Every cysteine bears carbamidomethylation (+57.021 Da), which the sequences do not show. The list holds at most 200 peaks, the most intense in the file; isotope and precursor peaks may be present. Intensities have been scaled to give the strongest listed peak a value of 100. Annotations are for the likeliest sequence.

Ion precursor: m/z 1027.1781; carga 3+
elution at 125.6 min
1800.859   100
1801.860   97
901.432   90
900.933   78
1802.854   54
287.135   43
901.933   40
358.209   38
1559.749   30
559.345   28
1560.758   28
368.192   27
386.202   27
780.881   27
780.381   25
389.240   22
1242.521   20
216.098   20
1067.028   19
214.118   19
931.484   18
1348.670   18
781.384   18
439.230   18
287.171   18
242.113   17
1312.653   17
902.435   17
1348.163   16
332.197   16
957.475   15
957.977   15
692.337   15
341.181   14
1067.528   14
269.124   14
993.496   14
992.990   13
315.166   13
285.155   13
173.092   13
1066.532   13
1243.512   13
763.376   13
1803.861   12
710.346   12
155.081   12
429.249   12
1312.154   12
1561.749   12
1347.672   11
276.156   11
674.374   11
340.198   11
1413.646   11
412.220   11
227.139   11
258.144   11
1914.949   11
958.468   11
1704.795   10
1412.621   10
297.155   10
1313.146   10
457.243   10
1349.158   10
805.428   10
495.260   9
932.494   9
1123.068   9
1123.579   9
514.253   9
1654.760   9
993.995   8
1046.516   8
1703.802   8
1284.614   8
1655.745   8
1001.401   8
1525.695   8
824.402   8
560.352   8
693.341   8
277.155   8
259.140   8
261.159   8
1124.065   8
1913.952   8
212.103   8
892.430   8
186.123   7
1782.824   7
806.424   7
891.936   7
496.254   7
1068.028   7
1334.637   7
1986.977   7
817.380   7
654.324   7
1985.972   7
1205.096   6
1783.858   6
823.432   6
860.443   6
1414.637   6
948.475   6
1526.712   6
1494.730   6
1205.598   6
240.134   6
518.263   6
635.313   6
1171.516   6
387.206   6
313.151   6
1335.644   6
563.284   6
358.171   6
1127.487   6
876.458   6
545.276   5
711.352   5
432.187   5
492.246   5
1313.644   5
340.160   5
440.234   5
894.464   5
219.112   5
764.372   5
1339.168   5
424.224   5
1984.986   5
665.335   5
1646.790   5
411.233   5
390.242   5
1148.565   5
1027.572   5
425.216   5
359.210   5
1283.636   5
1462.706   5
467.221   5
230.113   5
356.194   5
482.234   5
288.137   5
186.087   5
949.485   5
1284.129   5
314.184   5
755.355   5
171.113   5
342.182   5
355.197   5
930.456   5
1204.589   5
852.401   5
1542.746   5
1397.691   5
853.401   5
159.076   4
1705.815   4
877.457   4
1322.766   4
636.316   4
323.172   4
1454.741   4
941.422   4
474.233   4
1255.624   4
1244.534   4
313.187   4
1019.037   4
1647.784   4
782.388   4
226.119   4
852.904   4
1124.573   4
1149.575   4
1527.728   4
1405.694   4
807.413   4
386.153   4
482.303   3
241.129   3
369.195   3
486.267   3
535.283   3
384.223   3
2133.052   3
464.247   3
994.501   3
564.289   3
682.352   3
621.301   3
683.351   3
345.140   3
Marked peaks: y17 at 1800.859, y17 iso1 at 1801.860, y17++ iso1 at 901.432, y17++ at 900.933, y17 iso2 at 1802.854, b4 at 287.135, y17++ iso2 at 901.933, a5 at 358.209, y14 at 1559.749, y5 at 559.345, y14 iso1 at 1560.758, b5-H2O at 368.192, b5 at 386.202, y14++ iso1 at 780.881, y14++ at 780.381, y3 at 389.240, int(TGG) at 216.098, y20++ iso1 at 1067.028, int(GGV) at 214.118, y8 at 931.484, y26++ iso2 at 1348.670, y14++ iso2 at 781.384, b6-H2O at 439.230, int(PGS) at 242.113, y25++ iso1 at 1312.653, y17++ iso3 at 902.435, y26++ iso1 at 1348.163, int(LFA) at 332.197, y18++ at 957.475, y18++ iso1 at 957.977, y20++ iso2 at 1067.528, b4-H2O at 269.124, y19++ iso1 at 993.496, y19++ at 992.990, int(KDA) at 315.166, int(GGVA) at 285.155, b2 at 173.092, y20++ at 1066.532, y17 iso3 at 1803.861, b2-H2O at 155.081, a6 at 429.249, y25++ at 1312.154, y14 iso2 at 1561.749, y26++ at 1347.672, y2 at 276.156, y6 at 674.374, y2-H2O at 258.144, y18 iso1 at 1914.949, y16 iso1 at 1704.795, y25++ iso2 at 1313.146, b6 at 457.243, int(YLFA) at 495.260, y8 iso1 at 932.494, y21++ at 1123.068, y21++ iso1 at 1123.579, b7 at 514.253, y19++ iso2 at 993.995, y9 at 1046.516, y16 at 1703.802, y5 iso1 at 560.352, int(YL) at 277.155, a4 at 259.140, int(LF) at 261.159, y18 at 1913.952, b3-H2O at 212.103, y17-H2O++ iso1 at 892.430, y17-H2O at 1782.824, y17-H2O++ at 891.936, b7-H2O at 496.254, y20++ iso3 at 1068.028, y11 at 1334.637, b10-H2O at 817.380, b9-H2O at 654.324, y22++ iso1 at 1205.096, y17-NH3 at 1783.858, y7 at 860.443, b11 at 948.475, y22++ iso2 at 1205.598, b5 iso1 at 387.206, int(SPGA) at 313.151, y11 iso1 at 1335.644, y25++ iso3 at 1313.644, b6-H2O iso1 at 440.234, int(FA) at 219.112, y26-NH3++ at 1339.168, int(YLF) at 424.224, y19 at 1984.986, y15 at 1646.790, y3 iso1 at 390.242, b13-H2O at 1148.565, a5 iso1 at 359.210, y24++ at 1283.636, y13 at 1462.706, int(PGSPGA) at 467.221, b3 at 230.113, b4 iso1 at 288.137, int(AGG) at 186.087, b11 iso1 at 949.485, y24++ iso1 at 1284.129, int(VA) at 171.113, int(LPGS) at 355.197, b11-H2O at 930.456, y22++ at 1204.589, y16++ at 852.401, y14-NH3 at 1542.746, y16++ iso2 at 853.401, int(TG) at 159.076, y15 iso1 at 1647.784, int(PGA) at 226.119, y16++ iso1 at 852.904, b13-H2O iso1 at 1149.575, y12 at 1405.694, b5-H2O iso1 at 369.195, a7 at 486.267, y19++ iso3 at 994.501
Interpretation: ATGGVAGGTYLFALPGSPGACKDAWDGILEK
Probability: 0.99
Modifications: only the fixed ones; Mass error: +0.1 ppm; Cleavages seen: 25 of 30; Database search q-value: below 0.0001; Source protein: Molybdenum cofactor biosynthesis protein B (SPO0291, Q5LX71); Precursor neutral mass: 3078.512 Da; Stretches of unproven order: A1-T2, G8-T9, C21-K22, G27-I28, E30-K31

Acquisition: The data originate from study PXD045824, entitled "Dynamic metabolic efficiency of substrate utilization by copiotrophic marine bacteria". Species in the dataset: Alteromonas macleodii and Ruegeria pomeroyi DSS-3. Sample details: strain: DSS-3; material: cells; medium: acetate. Enzyme used for proteolysis: trypsin. What were the spectra measured on? Orbitrap Fusion.